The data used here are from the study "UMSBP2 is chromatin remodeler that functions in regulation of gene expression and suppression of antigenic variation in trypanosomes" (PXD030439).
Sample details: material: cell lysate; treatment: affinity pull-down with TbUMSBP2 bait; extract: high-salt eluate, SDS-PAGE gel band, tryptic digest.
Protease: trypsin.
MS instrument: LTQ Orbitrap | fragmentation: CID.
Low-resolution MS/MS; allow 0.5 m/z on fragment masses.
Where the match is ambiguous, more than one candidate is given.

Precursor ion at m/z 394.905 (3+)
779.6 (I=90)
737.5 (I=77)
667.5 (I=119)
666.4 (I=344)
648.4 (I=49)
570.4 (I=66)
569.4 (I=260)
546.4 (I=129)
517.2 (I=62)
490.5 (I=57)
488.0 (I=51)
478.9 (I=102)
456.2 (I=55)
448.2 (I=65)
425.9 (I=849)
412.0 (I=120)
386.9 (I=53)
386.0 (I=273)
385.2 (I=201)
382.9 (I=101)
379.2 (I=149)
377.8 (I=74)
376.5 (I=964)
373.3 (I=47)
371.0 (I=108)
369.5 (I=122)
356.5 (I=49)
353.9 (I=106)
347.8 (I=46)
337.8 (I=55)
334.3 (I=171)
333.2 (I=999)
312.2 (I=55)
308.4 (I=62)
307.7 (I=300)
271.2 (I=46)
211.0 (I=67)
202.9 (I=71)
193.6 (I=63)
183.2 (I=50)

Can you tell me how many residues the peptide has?
Residue count: 11.

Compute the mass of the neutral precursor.
In daltons, 1181.693, from (m/z − 1.00728) × 3.

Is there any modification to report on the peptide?
No modifications to list.

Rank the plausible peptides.
IIRGEPLAGTR
Match confidence: 0.99

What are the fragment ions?
333.2 = y3+, 425.9 = b8++, 666.4 = b6+, 307.7 = y6++, 569.4 = b5+, 667.5 = b6+ M+1, 478.9 = y9++, 779.6 = b7+, 202.9 = y4++, 570.4 = b5+ M+1, 517.2 = y5+, 648.4 = b6-H2O+

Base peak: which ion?
Peak m/z 333.2 -> y3+: the last 3 residues (GTR), charge 1+.

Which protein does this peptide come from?
DUF4201 domain-containing protein (Tb11.02.0210, Q386P9), residues 159 to 169.

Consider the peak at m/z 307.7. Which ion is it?
It is y6++ at m/z 307.7: the last 6 residues (PLAGTR), charge 2+.

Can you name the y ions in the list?
y3, y4, y5, y6 and y9.